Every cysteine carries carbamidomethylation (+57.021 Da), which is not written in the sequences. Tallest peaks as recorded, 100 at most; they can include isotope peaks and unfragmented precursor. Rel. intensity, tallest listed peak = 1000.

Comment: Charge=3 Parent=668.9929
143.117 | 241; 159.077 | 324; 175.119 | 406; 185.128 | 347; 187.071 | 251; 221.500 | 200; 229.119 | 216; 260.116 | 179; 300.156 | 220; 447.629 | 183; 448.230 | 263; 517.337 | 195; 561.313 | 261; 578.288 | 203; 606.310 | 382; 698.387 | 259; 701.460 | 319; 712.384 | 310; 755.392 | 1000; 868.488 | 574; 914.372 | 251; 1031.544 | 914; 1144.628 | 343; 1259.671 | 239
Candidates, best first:
- SACGEGLADIYIGHLCLR [very strong]
Theoretical neutral mass: 2003.9557 Da
Share of listed intensity explained: 70%
Bonds covered: 10 of 17
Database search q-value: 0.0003
Stretches of unproven order: S1-A2, C3-A8, C16-L17
Ion assignments:
755.392  y6
1031.544  y8
868.488  y7
175.119  y1
185.128  internal-LA
1144.628  y9
159.077  b2
448.230  y3
561.313  y4
698.387  y5
187.071  internal-GE
1259.671  y10
300.156  internal-EGL
229.119  internal-DI

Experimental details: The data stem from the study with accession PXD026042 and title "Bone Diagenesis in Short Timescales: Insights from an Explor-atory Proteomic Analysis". Source species: Rattus rattus. Conditions of this sample: material: limb bone; extract: acid-insoluble guanidine hydrochloride extract. Protease for the digest: trypsin. Instrument = Q Exactive HF.